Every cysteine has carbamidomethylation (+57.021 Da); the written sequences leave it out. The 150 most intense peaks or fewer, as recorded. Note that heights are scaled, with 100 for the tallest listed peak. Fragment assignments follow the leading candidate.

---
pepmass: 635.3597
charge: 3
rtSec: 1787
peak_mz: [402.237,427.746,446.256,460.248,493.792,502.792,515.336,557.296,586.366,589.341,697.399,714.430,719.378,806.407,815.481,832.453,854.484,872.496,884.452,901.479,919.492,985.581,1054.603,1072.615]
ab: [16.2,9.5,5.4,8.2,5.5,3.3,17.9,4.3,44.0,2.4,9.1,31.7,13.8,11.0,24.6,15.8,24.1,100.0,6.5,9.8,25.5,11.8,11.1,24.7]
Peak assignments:
- y4, 515.336
- y5 +A, 586.366
- y6 +Q, 714.430
- y7 +T, 815.481
- y8 +G, 872.496
- y9 +I, 985.581
- y10 +S, 1072.615
- b6, 719.378
- b7 +I, 832.453
- b8 +S, 919.492
- b8++, 460.248
- y6-NH3, 697.399
- y8-H2O, 854.484
- y8-H2O++, 427.746
- y10-H2O, 1054.603
- b8-H2O, 901.479
Top hit: FKKDEAISIGTQALNLR
Match probability: 99%
Mass error: +2.4 ppm | Backbone bonds with an ion: 8 of 16 | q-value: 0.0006

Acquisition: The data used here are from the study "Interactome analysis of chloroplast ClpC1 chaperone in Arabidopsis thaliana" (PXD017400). Organism(s): Arabidopsis thaliana. Experimental condition: material: rosette leaf, StrepTactin affinity eluate. Proteins were digested with trypsin. Instrument | Q Exactive.